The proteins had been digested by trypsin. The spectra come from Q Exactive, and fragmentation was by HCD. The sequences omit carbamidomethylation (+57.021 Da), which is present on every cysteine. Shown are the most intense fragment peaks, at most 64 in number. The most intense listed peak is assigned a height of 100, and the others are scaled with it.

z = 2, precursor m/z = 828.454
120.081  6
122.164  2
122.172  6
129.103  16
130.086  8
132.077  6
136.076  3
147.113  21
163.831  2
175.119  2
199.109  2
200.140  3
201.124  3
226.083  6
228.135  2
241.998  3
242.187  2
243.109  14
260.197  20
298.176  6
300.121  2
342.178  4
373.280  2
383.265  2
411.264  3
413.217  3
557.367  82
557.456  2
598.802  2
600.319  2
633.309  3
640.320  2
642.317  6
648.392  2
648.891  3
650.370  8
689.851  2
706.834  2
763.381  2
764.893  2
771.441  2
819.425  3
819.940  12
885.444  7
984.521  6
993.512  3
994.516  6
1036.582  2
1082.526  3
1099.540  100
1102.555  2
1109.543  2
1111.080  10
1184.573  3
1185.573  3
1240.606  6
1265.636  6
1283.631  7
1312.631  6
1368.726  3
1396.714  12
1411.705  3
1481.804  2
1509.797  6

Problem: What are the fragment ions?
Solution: {"y1-H2O": 129.10, "y1-NH3": 130.09, "y1": 147.11, "a2": 200.14, "int(SL)": 201.12, "b2": 228.14, "y2-H2O": 242.19, "y2": 260.20, "int(PSL)": 298.18, "int(DPS)": 300.12, "y3": 373.28, "int(PSLI)": 411.26, "y5": 557.37, "b11++": 598.80, "b5": 600.32, "b12-H2O++": 633.31, "b12++": 642.32, "y12++": 650.37, "b13-H2O++": 689.85, "y14++": 771.44, "precursor-NH3++": 819.94, "b8": 885.44, "b9": 984.52, "b10-NH3": 1082.53, "b10": 1099.54, "b12": 1283.63, "a13": 1368.73, "b13": 1396.71, "a14": 1481.80, "b14": 1509.80}

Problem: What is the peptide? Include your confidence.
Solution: NLESRGVEVDPSLIK (prob. 0.99)

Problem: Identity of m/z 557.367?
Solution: The identity of the m/z 557.367 peak is y5: the last 5 residues (PSLIK), charge 1+.

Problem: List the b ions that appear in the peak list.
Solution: b2, b5, b8, b9, b10, b11, b12, b13 and b14.